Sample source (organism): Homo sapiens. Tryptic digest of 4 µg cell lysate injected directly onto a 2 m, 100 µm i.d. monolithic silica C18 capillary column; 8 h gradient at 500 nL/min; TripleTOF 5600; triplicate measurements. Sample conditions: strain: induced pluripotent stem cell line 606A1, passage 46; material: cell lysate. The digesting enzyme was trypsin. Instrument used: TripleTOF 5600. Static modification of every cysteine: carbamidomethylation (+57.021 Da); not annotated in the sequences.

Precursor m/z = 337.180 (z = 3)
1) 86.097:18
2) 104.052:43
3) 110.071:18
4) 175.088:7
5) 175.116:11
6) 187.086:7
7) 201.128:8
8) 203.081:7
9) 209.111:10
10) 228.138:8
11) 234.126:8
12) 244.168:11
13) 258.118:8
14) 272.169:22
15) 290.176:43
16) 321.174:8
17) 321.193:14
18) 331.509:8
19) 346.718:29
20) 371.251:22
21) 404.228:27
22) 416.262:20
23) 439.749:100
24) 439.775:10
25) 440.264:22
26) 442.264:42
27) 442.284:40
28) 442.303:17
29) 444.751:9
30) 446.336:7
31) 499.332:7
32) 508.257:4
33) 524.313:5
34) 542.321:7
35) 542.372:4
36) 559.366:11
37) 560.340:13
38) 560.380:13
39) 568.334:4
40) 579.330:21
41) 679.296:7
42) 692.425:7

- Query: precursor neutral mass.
  Mass (neutral) 1008.518 Da, computed as (m/z − 1.00728) × 3.

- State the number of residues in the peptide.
  Length: 9 residues.

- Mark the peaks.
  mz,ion
86.097,imm L/I
104.052,imm M
110.071,imm H
175.088,a_2
175.116,y_1
203.081,b_2
272.169,y_2
290.176,y_5++
331.509,precursor-NH3+++
346.718,y_6++
404.228,y_7++
439.749,y_8++
442.284,y_4
579.330,y_5
692.425,y_6

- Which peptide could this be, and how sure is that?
  MADLHAVPR (prob. 99%)

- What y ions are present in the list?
  y1, y2, y4, y5, y6, y7 and y8.